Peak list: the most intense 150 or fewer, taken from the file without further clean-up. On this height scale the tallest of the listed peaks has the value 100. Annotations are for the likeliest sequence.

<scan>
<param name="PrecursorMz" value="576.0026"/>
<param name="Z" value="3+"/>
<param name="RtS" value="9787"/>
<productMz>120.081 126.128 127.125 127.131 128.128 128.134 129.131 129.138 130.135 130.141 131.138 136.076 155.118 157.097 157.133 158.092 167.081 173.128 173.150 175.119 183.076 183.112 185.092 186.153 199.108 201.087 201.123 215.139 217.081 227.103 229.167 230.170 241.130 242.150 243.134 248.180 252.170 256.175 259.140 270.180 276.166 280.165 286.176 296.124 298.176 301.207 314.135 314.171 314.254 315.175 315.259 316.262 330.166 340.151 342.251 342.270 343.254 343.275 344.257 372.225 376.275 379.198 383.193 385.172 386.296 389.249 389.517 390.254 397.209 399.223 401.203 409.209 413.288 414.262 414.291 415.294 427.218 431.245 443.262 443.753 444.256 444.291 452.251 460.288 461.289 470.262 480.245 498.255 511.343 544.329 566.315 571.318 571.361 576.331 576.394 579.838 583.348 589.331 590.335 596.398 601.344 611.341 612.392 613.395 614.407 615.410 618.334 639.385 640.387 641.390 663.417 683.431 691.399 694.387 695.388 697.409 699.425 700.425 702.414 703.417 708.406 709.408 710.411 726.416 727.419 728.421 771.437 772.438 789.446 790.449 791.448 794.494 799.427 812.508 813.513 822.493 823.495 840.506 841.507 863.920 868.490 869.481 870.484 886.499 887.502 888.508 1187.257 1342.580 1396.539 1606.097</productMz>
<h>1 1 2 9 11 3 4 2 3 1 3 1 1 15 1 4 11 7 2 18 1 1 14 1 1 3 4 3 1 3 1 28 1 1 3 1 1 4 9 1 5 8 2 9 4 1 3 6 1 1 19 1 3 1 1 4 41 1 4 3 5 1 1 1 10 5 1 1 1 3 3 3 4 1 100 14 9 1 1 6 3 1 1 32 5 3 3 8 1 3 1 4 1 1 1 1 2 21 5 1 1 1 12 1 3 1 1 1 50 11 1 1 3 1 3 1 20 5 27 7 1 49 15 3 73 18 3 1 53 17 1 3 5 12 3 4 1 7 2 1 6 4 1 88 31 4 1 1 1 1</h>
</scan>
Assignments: 175.119 -> y1+ +R, 276.166 -> y2+ +T, 389.249 -> y3+ +L, 460.288 -> y4+ +A, 589.331 -> y5+ +E, 702.414 -> y6+ +L, 789.446 -> y7+ +S, 886.499 -> y8+ +P, 443.753 -> y8++, 343.254 -> b1+ +[TMT6plex]-I, 414.291 -> b2+ +A, 511.343 -> b3+ +P, 640.387 -> b4+ +E, 727.419 -> b5+ +S, 840.506 -> b6+ +I, 158.092 -> y1-NH3+, 259.140 -> y2-NH3+, 372.225 -> y3-NH3+, 443.262 -> y4-NH3+, 571.318 -> y5-H2O+, 771.437 -> y7-H2O+, 868.490 -> y8-H2O+, 869.481 -> y8-NH3+, 709.408 -> b5-H2O+, 822.493 -> b6-H2O+, 315.259 -> a1+, 386.296 -> a2+, 612.392 -> a4+, 699.425 -> a5+, 812.508 -> a6+, 157.097 -> internal-PS-CO, 167.081 -> internal-PS-H2O, 173.128 -> internal-SI-CO, 183.076 -> internal-EA-H2O, 183.112 -> internal-SI-H2O, 185.092 -> internal-PS, 199.108 -> internal-PE-CO, 201.087 -> internal-EA, 201.123 -> internal-SI, 215.139 -> internal-LT, 217.081 -> internal-ES, 227.103 -> internal-PE, 243.134 -> internal-LE, 280.165 -> internal-SIP-H2O, 286.176 -> internal-ALT, 296.124 -> internal-PES-H2O, 298.176 -> internal-SIP, 314.135 -> internal-PES, 314.171 -> internal-LEA, 330.166 -> internal-ESI, 385.172 -> internal-APES, 401.203 -> internal-SLEA, 427.218 -> internal-PESI, 498.255 -> internal-PSLEA, 611.341 -> internal-PSLEAL, 230.170 -> intact tag, 126.128 -> reporter ion, 127.125 -> reporter ion, 127.131 -> reporter ion, 128.128 -> reporter ion, 128.134 -> reporter ion, 129.131 -> reporter ion, 129.138 -> reporter ion, 130.135 -> reporter ion, 130.141 -> reporter ion, 131.138 -> reporter ion, 315.175 -> internal-LEA 13C, 316.262 -> a1+ 13C, 344.257 -> b1+ 13C, 390.254 -> y3+ 13C, 415.294 -> b2+ 13C, 444.256 -> y8++ 13C, 461.289 -> y4+ 13C, 590.335 -> y5+ 13C, 613.395 -> a4+ 13C, 641.390 -> b4+ 13C, 700.425 -> a5+ 13C, 703.417 -> y6+ 13C, 710.411 -> b5-H2O+ 13C, 728.421 -> b5+ 13C, 772.438 -> y7-H2O+ 13C, 790.449 -> y7+ 13C, 791.448 -> y7+ 13C2, 813.513 -> a6+ 13C, 823.495 -> b6-H2O+ 13C, 841.507 -> b6+ 13C, 870.484 -> y8-NH3+ 13C, 887.502 -> y8+ 13C, 888.508 -> y8+ 13C2
Ranked matches:
1. [TMT6plex]-IAPESIPSLEALTR (very high, 99%)
Modifications: a TMT 6/10/11-plex tag on the N-terminus
Calculated mass: 1724.9875 Da
Error: -0.9 ppm
Matched intensity: 91%
Protein match: Surfactant protein C (SFTPC, P11686)
Location: 126-139
Residues whose order the peaks leave open: none

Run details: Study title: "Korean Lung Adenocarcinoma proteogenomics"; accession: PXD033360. The sample material stems from Homo sapiens. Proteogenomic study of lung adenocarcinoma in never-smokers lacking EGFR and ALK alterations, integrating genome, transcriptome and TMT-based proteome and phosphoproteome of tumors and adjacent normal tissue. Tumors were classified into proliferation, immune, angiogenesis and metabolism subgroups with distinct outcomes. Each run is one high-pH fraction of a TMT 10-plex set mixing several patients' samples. Recorded for this sample: material: lung tissue; clinical group: never-smoker lung adenocarcinoma without EGFR or ALK alteration; extract: tryptic peptides, high-pH reversed-phase fraction, global proteome; fraction: 4. The sample was digested using trypsin. Instrument = Q Exactive; fragmentation = HCD.